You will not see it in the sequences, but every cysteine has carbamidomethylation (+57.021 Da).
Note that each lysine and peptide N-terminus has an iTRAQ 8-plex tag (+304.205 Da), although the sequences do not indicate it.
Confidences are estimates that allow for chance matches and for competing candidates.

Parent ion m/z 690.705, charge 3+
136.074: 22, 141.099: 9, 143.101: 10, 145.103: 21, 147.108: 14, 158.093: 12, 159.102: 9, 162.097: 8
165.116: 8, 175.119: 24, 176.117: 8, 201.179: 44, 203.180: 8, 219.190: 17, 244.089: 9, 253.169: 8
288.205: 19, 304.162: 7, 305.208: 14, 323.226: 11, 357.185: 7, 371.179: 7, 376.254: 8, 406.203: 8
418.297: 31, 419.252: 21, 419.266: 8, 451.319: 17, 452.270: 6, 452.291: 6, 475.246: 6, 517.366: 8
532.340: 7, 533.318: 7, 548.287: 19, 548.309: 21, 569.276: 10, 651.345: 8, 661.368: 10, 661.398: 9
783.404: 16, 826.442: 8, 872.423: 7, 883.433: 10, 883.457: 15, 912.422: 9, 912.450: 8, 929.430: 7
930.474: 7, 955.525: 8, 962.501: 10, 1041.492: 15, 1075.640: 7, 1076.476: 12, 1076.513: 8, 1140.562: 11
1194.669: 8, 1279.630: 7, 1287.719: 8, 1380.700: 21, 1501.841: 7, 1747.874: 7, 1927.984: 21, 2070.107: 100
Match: NEIIRVEETLYGSSR (confidence 0.99)
Mods: only the fixed ones
Monoisotopic mass: 2069.1060 Da
Intensity explained: 35%
Cleavages seen: 9 of 14
Observed mass: 2069.093 Da
Stretches of unproven order: I3-R5, T9-L10, G12-S14
Peak annotations:
2070.107 → parent+
175.119 → y(1)+
136.074 → imm Y
419.252 → b(1)+
548.287 → b(2)+
783.404 → y(7)+
1041.492 → y(9)+
158.093 → y(1)-NH3+
1140.562 → y(10)+
569.276 → y(5)+
406.203 → y(4)+
826.442 → y(14)++
1287.719 → b(8)+
912.450 → y(8)+
1279.630 → y(11)-NH3+
1501.841 → b(10)+

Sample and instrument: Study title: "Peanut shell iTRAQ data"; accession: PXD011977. Sample source (organism): Arachis hypogaea. Experimental condition: run type: fraction series; material: shell; extract: high-pH reversed-phase peptide fraction; itraq channels: mixed treatment conditions. Proteins were subjected to digestion with trypsin. Measured on TripleTOF 5600.